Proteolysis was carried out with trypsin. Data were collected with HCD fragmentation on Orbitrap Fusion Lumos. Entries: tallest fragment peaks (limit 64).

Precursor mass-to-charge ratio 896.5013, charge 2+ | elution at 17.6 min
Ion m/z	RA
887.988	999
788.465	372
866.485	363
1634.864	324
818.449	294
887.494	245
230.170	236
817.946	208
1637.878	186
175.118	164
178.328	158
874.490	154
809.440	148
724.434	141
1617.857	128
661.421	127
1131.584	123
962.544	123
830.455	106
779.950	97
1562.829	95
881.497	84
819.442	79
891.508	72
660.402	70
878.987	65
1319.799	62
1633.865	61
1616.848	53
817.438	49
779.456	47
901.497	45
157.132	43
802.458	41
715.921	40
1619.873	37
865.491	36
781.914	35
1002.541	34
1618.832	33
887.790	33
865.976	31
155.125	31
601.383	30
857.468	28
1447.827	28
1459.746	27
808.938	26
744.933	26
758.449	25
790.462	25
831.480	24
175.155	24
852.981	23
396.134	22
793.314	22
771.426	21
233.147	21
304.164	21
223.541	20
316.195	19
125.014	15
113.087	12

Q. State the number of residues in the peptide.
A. Its length is 11 residues.

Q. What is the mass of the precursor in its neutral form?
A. Computed: 1790.988 Da. Method: (m/z − 1.00728) × 2.

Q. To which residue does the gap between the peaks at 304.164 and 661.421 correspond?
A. A gap of 357.257 fits lysine (K) with a TMT 6/10/11-plex tag, residue mass 357.258.

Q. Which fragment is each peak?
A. y1 (175.118); cleaved tag (230.170); y2 (304.164); y7^2 (660.402); y3 (661.421); y8-17^2 (715.921); y8^2 (724.434); b9^2 (744.933); y9-18^2 (779.456); y9-17^2 (779.950); y9^2 (788.465); y4 (790.462); a5 (802.458); b10^2 (809.440); b5 (830.455); y10^2 (852.981); y5-17 (874.490); p-18^2 (887.494); p-17^2 (887.988); y5 (891.508); b6 (901.497); y6 (962.544); b7 (1002.541); b8 (1131.584); y7 (1319.799)

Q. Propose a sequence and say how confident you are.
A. SEQQK(tmt)ATEK(tmt)ER 99%

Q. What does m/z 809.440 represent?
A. At m/z 809.440: b10^2, corresponding to the first 10 residues (SEQQKATEKE), charge 2+.

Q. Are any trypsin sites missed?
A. Count: 2. Location: after K5 and K9.

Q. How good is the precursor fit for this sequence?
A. Computed m/z 896.5019, giving -0.7 ppm error.